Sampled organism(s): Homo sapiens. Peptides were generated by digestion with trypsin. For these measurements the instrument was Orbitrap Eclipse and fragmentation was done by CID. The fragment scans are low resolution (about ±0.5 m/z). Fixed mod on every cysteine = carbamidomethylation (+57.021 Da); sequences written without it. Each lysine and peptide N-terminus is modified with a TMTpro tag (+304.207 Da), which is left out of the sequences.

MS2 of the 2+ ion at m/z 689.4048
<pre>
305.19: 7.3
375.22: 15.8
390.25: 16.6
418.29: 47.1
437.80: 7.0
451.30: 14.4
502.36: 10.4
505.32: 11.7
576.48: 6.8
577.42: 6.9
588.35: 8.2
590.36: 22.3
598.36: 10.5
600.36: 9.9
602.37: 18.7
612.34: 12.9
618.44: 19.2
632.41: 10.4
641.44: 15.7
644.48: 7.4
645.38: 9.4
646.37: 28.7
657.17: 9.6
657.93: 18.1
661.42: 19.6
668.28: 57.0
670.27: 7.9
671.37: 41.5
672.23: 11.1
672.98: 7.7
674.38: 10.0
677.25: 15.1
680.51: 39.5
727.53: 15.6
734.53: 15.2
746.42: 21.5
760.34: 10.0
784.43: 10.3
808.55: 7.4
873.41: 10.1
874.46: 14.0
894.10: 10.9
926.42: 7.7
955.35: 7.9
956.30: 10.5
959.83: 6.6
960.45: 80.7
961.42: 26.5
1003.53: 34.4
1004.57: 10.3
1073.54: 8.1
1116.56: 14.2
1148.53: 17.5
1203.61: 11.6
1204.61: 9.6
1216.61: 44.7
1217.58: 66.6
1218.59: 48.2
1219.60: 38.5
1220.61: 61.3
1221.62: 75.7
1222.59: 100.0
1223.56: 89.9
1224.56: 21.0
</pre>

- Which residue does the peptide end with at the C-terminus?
  R = arginine.

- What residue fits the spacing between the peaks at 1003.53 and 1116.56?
  The residue mass of leucine or isoleucine (L/I) is 113.08, which matches the gap of 113.03.

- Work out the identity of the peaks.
  960.45  y8+
418.29  b1+
680.51  prec-H2O++
1003.53  b6+
961.42  y8+ M+1
590.36  a3+
746.42  b4+
618.44  b3+
390.25  a1+
375.22  y3+
1116.56  b7+
874.46  b5+
505.32  b2+
1203.61  b8+
632.41  y5+
1004.57  b6+ M+1
873.41  y7+
760.34  y6+
600.36  b3-H2O+
1204.61  b8+ M+1

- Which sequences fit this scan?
  ISLQQELSR
Assignment confidence: 99%